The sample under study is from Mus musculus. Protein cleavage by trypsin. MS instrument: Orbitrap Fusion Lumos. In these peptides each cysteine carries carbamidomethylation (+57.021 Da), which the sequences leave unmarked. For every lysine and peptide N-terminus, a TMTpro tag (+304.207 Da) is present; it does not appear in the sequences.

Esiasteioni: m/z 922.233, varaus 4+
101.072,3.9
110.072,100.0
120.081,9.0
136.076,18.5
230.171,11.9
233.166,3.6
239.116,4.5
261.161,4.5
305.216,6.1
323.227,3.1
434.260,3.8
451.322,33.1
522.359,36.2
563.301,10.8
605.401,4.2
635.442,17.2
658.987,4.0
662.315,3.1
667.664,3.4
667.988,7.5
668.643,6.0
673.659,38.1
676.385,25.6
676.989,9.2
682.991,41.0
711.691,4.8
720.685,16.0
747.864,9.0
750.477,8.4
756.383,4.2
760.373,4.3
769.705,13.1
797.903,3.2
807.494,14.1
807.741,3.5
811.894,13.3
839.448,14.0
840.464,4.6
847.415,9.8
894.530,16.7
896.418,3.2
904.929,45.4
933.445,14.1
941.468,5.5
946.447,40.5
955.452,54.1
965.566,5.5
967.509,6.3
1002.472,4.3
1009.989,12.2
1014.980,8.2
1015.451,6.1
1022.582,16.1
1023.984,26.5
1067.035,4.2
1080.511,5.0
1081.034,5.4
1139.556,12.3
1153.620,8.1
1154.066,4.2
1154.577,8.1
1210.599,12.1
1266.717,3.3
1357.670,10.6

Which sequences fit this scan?
* EELYQGDAFHQADTHIFIIMGASGDLAK (confident, 99%)

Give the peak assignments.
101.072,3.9 imm. Q
110.072,100.0 imm. H
120.081,9.0 imm. F
136.076,18.5 imm. Y
230.171,11.9 ?
233.166,3.6 int IF-CO
239.116,4.5 int TH
261.161,4.5 int IF
305.216,6.1 whole tag
323.227,3.1 ?
434.260,3.8 b1
451.322,33.1 y1
522.359,36.2 y2
563.301,10.8 b2
605.401,4.2 ?
635.442,17.2 y3
658.987,4.0 ?
662.315,3.1 ?
667.664,3.4 ?
667.988,7.5 ?
668.643,6.0 ?
673.659,38.1 ?
676.385,25.6 b3
676.989,9.2 ?
682.991,41.0 b15+++
711.691,4.8 ?
720.685,16.0 b16+++
747.864,9.0 b10++
750.477,8.4 y4
756.383,4.2 ?
760.373,4.3 ?
769.705,13.1 b17+++
797.903,3.2 ?
807.494,14.1 y5
807.741,3.5 ?
811.894,13.3 b11++
839.448,14.0 b4
840.464,4.6 ?
847.415,9.8 b12++
894.530,16.7 y6
896.418,3.2 b13-NH3++
904.929,45.4 b13++
933.445,14.1 ?
941.468,5.5 ?
946.447,40.5 b14-H2O++
955.452,54.1 b14++
965.566,5.5 y7
967.509,6.3 b5
1002.472,4.3 ?
1009.989,12.2 ?
1014.980,8.2 b15-H2O++
1015.451,6.1 ?
1022.582,16.1 y8
1023.984,26.5 b15++
1067.035,4.2 ?
1080.511,5.0 b16++
1081.034,5.4 ?
1139.556,12.3 b7
1153.620,8.1 y9
1154.066,4.2 b17++
1154.577,8.1 b17++ iso1
1210.599,12.1 b8
1266.717,3.3 y10
1357.670,10.6 b9

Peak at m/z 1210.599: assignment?
m/z 1210.599 is b8: the first 8 residues (EELYQGDA), charge 1+.

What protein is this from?
Glucose-6-phosphate 1-dehydrogenase X (G6pdx, Q00612), residues 18 to 45.

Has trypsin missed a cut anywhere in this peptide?
No.